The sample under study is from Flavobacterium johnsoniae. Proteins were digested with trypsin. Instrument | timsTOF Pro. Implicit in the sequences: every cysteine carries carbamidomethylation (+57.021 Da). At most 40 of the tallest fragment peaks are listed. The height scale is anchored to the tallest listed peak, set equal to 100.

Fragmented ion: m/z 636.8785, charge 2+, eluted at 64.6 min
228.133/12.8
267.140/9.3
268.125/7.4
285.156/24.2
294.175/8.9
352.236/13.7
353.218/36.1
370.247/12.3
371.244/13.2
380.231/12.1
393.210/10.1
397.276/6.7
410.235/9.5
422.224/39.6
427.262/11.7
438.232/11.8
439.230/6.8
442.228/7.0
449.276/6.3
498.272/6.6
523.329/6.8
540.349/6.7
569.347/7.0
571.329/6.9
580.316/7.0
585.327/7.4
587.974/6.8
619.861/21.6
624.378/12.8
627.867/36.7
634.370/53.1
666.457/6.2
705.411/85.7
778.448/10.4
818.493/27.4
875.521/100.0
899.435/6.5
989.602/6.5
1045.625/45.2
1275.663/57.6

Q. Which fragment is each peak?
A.
- 422.224: y4
- 634.370: y6 +IV
- 705.411: y7 +A
- 818.493: y8 +I
- 875.521: y9 +G
- 1045.625: y11 +GL
- 228.133: b2 +LN
- 285.156: b3 +G
- 571.329: y12-H2O++
- 267.140: b3-H2O
- 268.125: b3-NH3
- 380.231: b4-H2O
- 438.232: b5-NH3
- 627.867: prec-H2O++

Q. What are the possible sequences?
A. LNGLGIAIVSTSK
Estimated confidence: 0.99

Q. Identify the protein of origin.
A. Small ribosomal subunit protein uS8 (rpsH, A5FN07), residues 98 to 110.

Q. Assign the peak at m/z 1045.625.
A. Ion y11 is the peak at m/z 1045.625: the last 11 residues (GLGIAIVSTSK), charge 1+.

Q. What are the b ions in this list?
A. b2 and b3.

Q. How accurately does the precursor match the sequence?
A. With a calculated m/z of 636.8797, the error comes to -1.9 ppm.